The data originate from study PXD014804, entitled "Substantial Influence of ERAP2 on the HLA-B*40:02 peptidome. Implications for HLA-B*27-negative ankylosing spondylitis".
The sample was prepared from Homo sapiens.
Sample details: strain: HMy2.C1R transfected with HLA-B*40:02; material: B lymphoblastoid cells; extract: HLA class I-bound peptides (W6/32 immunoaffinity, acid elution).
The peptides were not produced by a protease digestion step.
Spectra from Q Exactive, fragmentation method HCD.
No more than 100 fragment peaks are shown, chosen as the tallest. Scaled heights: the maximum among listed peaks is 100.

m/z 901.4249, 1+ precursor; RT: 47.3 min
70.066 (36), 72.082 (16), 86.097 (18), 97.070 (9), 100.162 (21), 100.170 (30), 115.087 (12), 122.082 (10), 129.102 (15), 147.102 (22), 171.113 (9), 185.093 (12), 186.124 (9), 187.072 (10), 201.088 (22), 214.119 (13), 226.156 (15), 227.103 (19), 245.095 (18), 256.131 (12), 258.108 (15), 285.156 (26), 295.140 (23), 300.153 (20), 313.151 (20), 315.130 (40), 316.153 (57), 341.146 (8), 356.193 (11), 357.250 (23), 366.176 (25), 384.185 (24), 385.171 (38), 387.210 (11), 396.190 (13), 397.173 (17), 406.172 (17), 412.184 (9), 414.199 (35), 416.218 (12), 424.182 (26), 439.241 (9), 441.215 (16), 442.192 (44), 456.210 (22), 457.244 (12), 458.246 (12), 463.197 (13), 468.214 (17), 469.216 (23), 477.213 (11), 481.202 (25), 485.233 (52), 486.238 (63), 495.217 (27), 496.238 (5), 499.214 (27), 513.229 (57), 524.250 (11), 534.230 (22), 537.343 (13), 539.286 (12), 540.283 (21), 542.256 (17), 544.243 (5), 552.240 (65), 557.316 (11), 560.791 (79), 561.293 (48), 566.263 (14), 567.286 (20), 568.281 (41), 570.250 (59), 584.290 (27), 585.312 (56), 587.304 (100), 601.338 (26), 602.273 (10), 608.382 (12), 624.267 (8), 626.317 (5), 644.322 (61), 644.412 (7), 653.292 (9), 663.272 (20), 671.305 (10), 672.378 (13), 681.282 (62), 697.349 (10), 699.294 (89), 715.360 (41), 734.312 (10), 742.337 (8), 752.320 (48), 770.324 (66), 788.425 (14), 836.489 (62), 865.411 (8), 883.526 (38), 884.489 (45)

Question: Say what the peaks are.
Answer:
587.304  y6
644.322  y7 +G
715.360  y8 +A
187.072  b2 +GE
258.108  b3 +A
315.130  b4 +G
412.184  b5 +P
499.214  b6 +S
570.250  b7 +A
699.294  b8 +E
770.324  b9 +A
626.317  y7-H2O
697.349  y8-H2O
481.202  b6-H2O
552.240  b7-H2O
681.282  b8-H2O
752.320  b9-H2O
384.185  a5
542.256  a7
742.337  a9
256.131  int PSA
313.151  int AGPS
385.171  int PSAE
456.210  int PSAEA
70.066  Imm-P
86.097  Imm-L/I

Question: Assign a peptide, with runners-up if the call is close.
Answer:
- GEAGPSAEAL, firm, 99%

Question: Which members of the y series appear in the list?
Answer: y6, y7 and y8.

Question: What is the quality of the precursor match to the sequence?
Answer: With a calculated m/z of 901.4262, the error comes to -1.4 ppm.